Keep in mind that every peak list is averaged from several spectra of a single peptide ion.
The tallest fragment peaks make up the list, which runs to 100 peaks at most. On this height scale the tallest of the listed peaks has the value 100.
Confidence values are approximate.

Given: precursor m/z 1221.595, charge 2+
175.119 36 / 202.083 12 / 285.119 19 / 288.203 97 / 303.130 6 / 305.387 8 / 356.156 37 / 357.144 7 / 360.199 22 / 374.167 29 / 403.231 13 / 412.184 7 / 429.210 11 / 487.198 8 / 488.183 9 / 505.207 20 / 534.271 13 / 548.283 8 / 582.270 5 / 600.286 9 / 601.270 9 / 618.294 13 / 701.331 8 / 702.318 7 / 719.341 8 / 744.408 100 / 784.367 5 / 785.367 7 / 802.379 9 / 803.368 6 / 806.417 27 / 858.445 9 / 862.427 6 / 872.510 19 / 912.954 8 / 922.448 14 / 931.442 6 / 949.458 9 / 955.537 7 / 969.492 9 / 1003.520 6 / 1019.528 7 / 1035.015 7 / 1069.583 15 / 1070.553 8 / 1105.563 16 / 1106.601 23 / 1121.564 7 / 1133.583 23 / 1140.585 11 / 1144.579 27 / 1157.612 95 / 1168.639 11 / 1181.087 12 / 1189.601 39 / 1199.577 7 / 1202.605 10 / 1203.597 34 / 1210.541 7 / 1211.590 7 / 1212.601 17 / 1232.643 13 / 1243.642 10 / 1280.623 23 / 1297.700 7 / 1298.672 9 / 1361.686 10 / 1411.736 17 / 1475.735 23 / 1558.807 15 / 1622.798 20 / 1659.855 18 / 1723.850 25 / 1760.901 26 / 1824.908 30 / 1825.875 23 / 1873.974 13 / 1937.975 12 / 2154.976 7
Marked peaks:
mz,ion
175.12,y1 +R
288.20,y2 +L
403.23,y3 +D
534.27,y4 +M
744.41,y6 +PI
872.51,y7 +K
1019.53,y8 +M(ox)
1133.58,y9 +N
1232.64,y10 +V
1361.69,y11 +E
1475.74,y12 +N
1622.80,y13 +F
1723.85,y14 +T
862.43,y14^2
1824.91,y15 +T
912.95,y15^2
1937.98,y16 +L
969.49,y16^2
1035.02,y17^2 +M
202.08,b2 +NS
303.13,b3 +T
374.17,b4 +A
505.21,b5 +M
618.29,b6 +L
719.34,b7 +T
1210.54,b11
2154.98,b19
955.54,y8-64
1069.58,y9-64
1168.64,y10-64
1297.70,y11-64
1411.74,y12-64
1558.81,y13-64
1659.86,y14-64
1760.90,y15-64
1873.97,y16-64
285.12,b3-18
356.16,b4-18
357.14,b4-17
487.20,b5-18
488.18,b5-17
600.29,b6-18
601.27,b6-17
701.33,b7-18
702.32,b7-17
802.38,b8-18
803.37,b8-17
949.46,b9-18
1189.60,precursor-64^2
1212.60,precursor-18^2
Proposed peptide: NSTAMLTTFNEVNM(ox)KPIMDLR 0.99
PTMs: oxidation on M14; Formula: C103H172N28O34S3; Intensity explained: 66%; Backbone bonds with an ion: 18 of 20

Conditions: Material from Escherichia coli was analysed. Frag. method: HCD.